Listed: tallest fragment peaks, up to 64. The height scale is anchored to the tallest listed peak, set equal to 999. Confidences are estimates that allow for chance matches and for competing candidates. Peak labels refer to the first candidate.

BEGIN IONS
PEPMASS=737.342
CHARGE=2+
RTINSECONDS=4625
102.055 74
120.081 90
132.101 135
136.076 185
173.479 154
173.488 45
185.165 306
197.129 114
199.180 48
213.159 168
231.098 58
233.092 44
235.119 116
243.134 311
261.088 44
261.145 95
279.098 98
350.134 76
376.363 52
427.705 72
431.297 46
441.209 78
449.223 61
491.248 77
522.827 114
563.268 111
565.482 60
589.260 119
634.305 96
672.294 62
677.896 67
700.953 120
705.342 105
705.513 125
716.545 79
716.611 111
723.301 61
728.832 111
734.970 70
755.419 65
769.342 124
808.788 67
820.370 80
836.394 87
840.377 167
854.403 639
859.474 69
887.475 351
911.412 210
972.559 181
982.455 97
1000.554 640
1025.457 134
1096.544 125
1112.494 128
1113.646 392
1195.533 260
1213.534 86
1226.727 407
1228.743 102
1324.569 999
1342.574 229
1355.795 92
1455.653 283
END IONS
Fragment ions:
132.101: y1 +L
261.145: y2 +E
449.223: y4 +ST
563.268: y5 +N
634.305: y6 +A
705.342: y7 +A
820.370: y8 +D
213.159: b2 +VL
491.248: b4 +YD
769.342: b6 +YD
840.377: b7 +A
911.412: b8 +A
1025.457: b9 +N
1112.494: b10 +S
1213.534: b11 +T
1342.574: b12 +E
243.134: y2-18
1195.533: b11-18
1324.569: b12-18
185.165: a2
728.832: precursor-17^2+
231.098: internal TE
279.098: internal YD
350.134: internal YDA
102.055: immonium E
136.076: immonium Y
Proposed peptide: VLYDYDAANSTEL
Confidence: 99%
Other contenders: nothing close
Modifications: none
Elemental formula: C65H96N14O25
Bonds covered: 10 of 12
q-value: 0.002
From protein: Endophilin-B1 (SH3GLB1, Q9Y371)
Residues: 312-324
Organism: Homo sapiens
Measured neutral mass: 1472.669 Da
Order taken from the database: V1-L2, Y3-D4

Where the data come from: Species sampled: Homo sapiens. Sample conditions: run type: fraction series; strain: SK-N-MC expressing HLA-A*02:01; material: cells; health: Ewing sarcoma; treatment: untreated; extract: HLA class I peptides (bb7.2 immunoprecipitation); fraction: 10. The workflow contained no protease digestion step. The instrument was Orbitrap Fusion.